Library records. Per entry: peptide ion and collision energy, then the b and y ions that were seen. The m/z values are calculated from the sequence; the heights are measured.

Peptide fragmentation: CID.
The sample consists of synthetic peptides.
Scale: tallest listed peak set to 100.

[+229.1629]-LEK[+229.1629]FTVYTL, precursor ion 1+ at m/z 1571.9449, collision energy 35
472.2969 2 b_2
829.5547 25 b_3
976.6232 36 b_4
1077.6709 42 b_5
1100.6553 17 y_7
1176.7393 100 b_6
1229.6979 13 y_8
1339.8026 95 b_7
1440.8502 48 b_8

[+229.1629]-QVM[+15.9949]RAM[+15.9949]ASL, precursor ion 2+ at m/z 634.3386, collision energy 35
219.1339 7 y_2
290.1711 2 y_3
358.2288 40 b_1
380.7205 15 b_4(2+)
416.2390 7 b_5(2+)
437.2065 5 y_4
457.2972 24 b_2
489.7567 32 b_6(2+)
508.2436 6 y_5
525.2753 35 b_7(2+)
568.7913 69 b_8(2+)
604.3326 100 b_3
664.3447 6 y_6
760.4337 6 b_4
811.3801 9 y_7
831.4708 8 b_5
910.4485 21 y_8
978.5062 2 b_6
1049.5433 8 b_7

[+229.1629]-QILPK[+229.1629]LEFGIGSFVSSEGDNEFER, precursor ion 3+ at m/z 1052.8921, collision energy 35
358.2288 19 b_1
451.2299 11 y_3
471.3128 19 b_2
519.8574 7 b_5(2+)
576.3995 11 b_6(2+)
580.2725 4 y_4
584.3969 44 b_3
585.2389 7 y_10(2+)
640.9208 52 b_7(2+)
681.4497 11 b_4
694.3155 81 y_5
708.3073 4 y_12(2+)
714.4550 15 b_8(2+)
742.9657 70 b_9(2+)
751.8234 19 y_13(2+)
780.3340 4 y_14(2+)
799.5078 52 b_10(2+)
809.3424 11 y_6
828.0184 37 b_11(2+)
836.8761 15 y_15(2+)
865.3868 7 y_16(2+)
866.3639 41 y_7
871.5345 44 b_12(2+)
938.9210 26 y_17(2+)
945.0687 59 b_13(2+)
994.6029 52 b_14(2+)
995.4065 56 y_8
1038.1189 56 b_15(2+)
1038.7075 15 b_5
1059.9844 4 y_19(2+)
1081.6349 11 b_16(2+)
1082.4385 30 y_9
1146.1562 33 b_17(2+)
1151.7916 11 b_6
1169.4706 56 y_10
1174.6670 11 b_18(2+)
1232.1804 100 b_19(2+)
1238.6133 11 y_20(2+)
1268.5389 30 y_11
1280.8342 19 b_7
1287.1396 70 y_21(2+)
1289.2019 11 b_20(2+)
1343.6818 37 y_22(2+)
1353.7231 22 b_21(2+)
1400.2238 30 y_23(2+)
1415.6074 19 y_12
1427.2573 11 b_22(2+)
1427.9026 7 b_8
1484.9241 11 b_9
1491.7787 48 b_23(2+)
1502.6394 22 y_13
1559.6609 48 y_14
1598.0082 7 b_10
1672.7449 4 y_15
1729.7664 19 y_16
1876.8348 19 y_17

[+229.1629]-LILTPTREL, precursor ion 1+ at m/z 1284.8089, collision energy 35
417.2456 1 y_3
456.3383 42 b_2
569.4224 66 b_3
615.3461 15 y_5
670.4701 100 b_4
716.3937 9 y_6
767.5228 1 b_5
829.4778 8 y_7
868.5705 7 b_6
942.5618 7 y_8
1024.6716 34 b_7
1153.7142 52 b_8

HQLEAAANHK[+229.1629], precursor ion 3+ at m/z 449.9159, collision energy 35
257.1710 15 y_2(2+)
266.1248 16 b_2
290.1479 1 b_5(2+)
314.1924 10 y_3(2+)
325.6665 1 b_6(2+)
349.7110 7 y_4(2+)
361.1850 5 b_7(2+)
376.2757 32 y_1
379.2088 4 b_3
385.2296 8 y_5(2+)
418.2065 10 b_8(2+)
420.7481 19 y_6(2+)
485.2694 13 y_7(2+)
486.7359 10 b_9(2+)
508.2514 8 b_4
513.3347 19 y_2
541.8114 100 y_8(2+)
579.2885 6 b_5
605.8407 62 y_9(2+)
627.3776 7 y_3
650.3256 9 b_6
698.4147 3 y_4
721.3628 7 b_7
769.4518 1 y_5
835.4057 8 b_8

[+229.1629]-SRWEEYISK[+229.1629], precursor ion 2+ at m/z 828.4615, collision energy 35
317.2022 4 b_1
376.2757 39 y_1
459.2375 1 b_5(2+)
463.3078 51 y_2
473.3033 22 b_2
540.7692 3 b_6(2+)
576.3918 25 y_3
592.3135 1 y_7(2+)
597.3113 6 b_7(2+)
640.8273 8 b_8(2+)
659.3827 8 b_3
670.3640 15 y_8(2+)
739.4551 100 y_4
788.4252 65 b_4
868.4977 75 y_5
917.4678 69 b_5
997.5403 11 y_6
1080.5311 18 b_6
1183.6196 45 y_7
1193.6152 34 b_7
1280.6472 18 b_8
1339.7208 3 y_8

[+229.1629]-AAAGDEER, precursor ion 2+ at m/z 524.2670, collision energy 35
175.1190 20 y_1
274.6192 1 y_4(2+)
301.2073 8 b_1
303.1299 4 y_5(2+)
304.1616 72 y_2
372.2444 9 b_2
374.1670 1 y_7(2+)
433.2041 62 y_3
443.2816 12 b_3
500.3030 9 b_4
605.2526 4 y_5
615.3300 100 b_5
676.2897 6 y_6
744.3726 81 b_6
747.3268 11 y_7
873.4152 30 b_7

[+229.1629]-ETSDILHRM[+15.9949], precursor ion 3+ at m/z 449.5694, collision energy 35
166.0532 2 y_1
230.1103 20 y_3(2+)
286.6523 20 y_4(2+)
322.1544 15 y_2
343.1943 48 y_5(2+)
359.2128 2 b_1
400.7078 35 y_6(2+)
459.2133 65 y_3
460.2605 15 b_2
513.2769 10 b_7(2+)
547.2925 5 b_3
572.2973 43 y_4
591.3275 20 b_8(2+)
662.3195 100 b_4
775.4035 52 b_5
888.4876 12 b_6

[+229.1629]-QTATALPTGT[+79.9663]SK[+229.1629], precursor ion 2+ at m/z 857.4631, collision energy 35
358.2288 11 b_1
376.2757 45 y_1
459.2765 11 b_2
463.3078 44 y_2
530.3136 11 b_3
592.8099 1 y_9(2+)
628.3285 10 y_10(2+)
631.3613 12 b_4
644.3218 2 y_3
678.8523 3 y_11(2+)
701.3433 11 y_4
702.3984 36 b_5
802.3909 22 y_5
815.4824 100 b_6
899.4437 34 y_6
912.5352 3 b_7
1012.5278 7 y_7
1013.5829 8 b_8
1070.6044 4 b_9
1083.5648 10 y_8
1184.6125 6 y_9
1251.6184 1 b_10
1255.6497 13 y_10
1338.6504 14 b_11
1356.6974 7 y_11

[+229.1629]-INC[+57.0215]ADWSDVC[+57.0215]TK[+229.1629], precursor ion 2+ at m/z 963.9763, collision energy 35
343.2543 7 b_1
376.2757 8 y_1
457.2972 5 b_2
477.3234 7 y_2
617.3278 10 b_3
637.3541 17 y_3
688.3650 6 b_4
735.8314 5 y_10(2+)
736.4225 61 y_4
803.3919 100 b_5
851.4494 9 y_5
938.4814 18 y_6
989.4712 9 b_6
1076.5033 4 b_7
1124.5608 83 y_7
1191.5302 57 b_8
1239.5876 13 y_8
1290.5986 10 b_9
1310.6249 8 y_9
1450.6293 4 b_10
1470.6555 10 y_10
1551.6769 4 b_11
1584.6984 20 y_11

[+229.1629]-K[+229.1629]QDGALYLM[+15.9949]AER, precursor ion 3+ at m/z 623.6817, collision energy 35
415.7604 100 b_3(2+)
536.3318 18 b_6(2+)
587.4281 18 b_1
674.4055 18 b_8(2+)
747.9232 9 b_9(2+)
847.9630 27 b_11(2+)
1039.5240 18 y_9

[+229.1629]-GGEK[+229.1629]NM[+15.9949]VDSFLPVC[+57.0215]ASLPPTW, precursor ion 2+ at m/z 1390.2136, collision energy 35
403.1976 1 y_3
473.2557 2 b_3
500.2504 100 y_4
613.3344 1 y_5
700.3665 3 y_6
770.3975 12 b_10(2+)
771.4036 3 y_7
826.9396 19 b_11(2+)
830.5136 8 b_4
875.4659 6 b_12(2+)
925.0001 20 b_13(2+)
931.4342 6 y_8
944.5566 9 b_5
1005.0154 7 b_14(2+)
1030.5027 6 y_9
1040.5341 30 b_15(2+)
1084.0500 51 b_16(2+)
1091.5919 6 b_6
1127.5554 22 y_10
1140.5920 73 b_17(2+)
1154.0894 5 y_18(2+)
1189.1184 9 b_18(2+)
1190.6604 9 b_7
1218.6107 10 y_19(2+)
1237.6448 7 b_19(2+)
1240.6394 8 y_11
1247.1215 9 y_20(2+)
1288.1687 14 b_20(2+)
1305.6873 62 b_8
1474.7399 8 y_13
1539.7877 17 b_10
1589.7668 20 y_14
1652.8718 72 b_11
1749.9246 2 b_12
1848.9930 8 b_13